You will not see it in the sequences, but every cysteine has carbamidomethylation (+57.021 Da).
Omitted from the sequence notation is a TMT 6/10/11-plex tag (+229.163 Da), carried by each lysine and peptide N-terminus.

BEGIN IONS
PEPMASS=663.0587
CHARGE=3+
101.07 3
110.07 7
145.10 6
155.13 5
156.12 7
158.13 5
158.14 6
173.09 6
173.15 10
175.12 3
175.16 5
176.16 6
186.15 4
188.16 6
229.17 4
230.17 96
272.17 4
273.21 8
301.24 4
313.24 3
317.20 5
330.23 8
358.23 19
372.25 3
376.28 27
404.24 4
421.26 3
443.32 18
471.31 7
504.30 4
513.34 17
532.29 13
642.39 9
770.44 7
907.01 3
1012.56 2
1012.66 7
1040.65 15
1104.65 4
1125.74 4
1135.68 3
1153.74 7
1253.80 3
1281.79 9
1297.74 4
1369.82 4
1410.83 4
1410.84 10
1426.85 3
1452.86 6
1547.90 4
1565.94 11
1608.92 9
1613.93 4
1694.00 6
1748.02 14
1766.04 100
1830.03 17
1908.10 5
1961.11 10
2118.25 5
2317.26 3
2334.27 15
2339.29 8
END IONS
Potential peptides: {"QIM[Oxidation]KEIQEHK": 0.99}
Calculated monoisotopic mass: 1986.1541 Da | Error: +0.1 ppm | Intensity explained: 44% | Backbone bonds with an ion: 8 of 9 | Species: Homo sapiens | Neutral mass: 1986.154 Da | Residues whose order the peaks leave open: Q7-E8
What each peak is:
376.28 y1
513.34 y2
770.44 y4
1012.56 y6
1369.82 y7
358.23 b1
471.31 b2
1104.65 b5
1452.86 y8-CH4SO
1565.94 y9-CH4SO
1040.65 b5-CH4SO
1153.74 b6-CH4SO
1281.79 b7-CH4SO
1410.84 b8-CH4SO
1547.90 b9-CH4SO
330.23 a1
443.32 a2
101.07 immonium Q
110.07 immonium H
230.17 cleaved tag

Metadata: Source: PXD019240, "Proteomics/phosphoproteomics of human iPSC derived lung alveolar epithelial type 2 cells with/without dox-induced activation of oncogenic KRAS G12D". The material is from Homo sapiens. Recorded for this sample: strain: iPSC line with NKX2-1 GFP and SFTPC tdTomato reporters; material: iPSC-derived alveolar epithelial type 2 cells; genotype: doxycycline-inducible KRAS G12D in AAVS1; extract: whole proteome; tmt mix: doxycycline vs vehicle. Protein cleavage by trypsin. Instrument = Q Exactive HF-X. Peaks come from MaxQuant's processed lists, in which most multiply charged fragments are given as 1+.